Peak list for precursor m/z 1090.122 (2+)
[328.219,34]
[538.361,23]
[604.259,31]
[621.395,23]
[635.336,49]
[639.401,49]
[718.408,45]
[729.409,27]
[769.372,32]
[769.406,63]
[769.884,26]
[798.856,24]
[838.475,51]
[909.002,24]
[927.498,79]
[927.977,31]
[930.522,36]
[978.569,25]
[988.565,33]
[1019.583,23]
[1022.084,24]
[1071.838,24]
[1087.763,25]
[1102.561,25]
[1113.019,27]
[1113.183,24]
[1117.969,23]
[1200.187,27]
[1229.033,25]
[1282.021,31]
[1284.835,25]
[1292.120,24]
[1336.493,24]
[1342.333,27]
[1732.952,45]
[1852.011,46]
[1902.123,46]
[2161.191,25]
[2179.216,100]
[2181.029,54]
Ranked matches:
#1 LLTPITTLTSQQIHQILAST, probability 0.70
What each peak is: {"2179.216": "prec", "769.406": "y7", "838.475": "b15^2", "639.401": "b6", "1852.011": "y17", "1902.123": "b17", "328.219": "b3", "978.569": "b18-17^2", "1022.084": "b19-17^2", "621.395": "b6-18", "538.361": "b5"}

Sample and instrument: The sample was prepared from Mus musculus. The sample: material: sperm from caudal epididymis; time: 8 weeks old; multiplexed genotypes: Tmem232 knockout and wild type. Cleavage enzyme: trypsin. The instrument was timsTOF Pro. Fragment peaks have been charge-reduced to 1+ wherever their charge could be determined.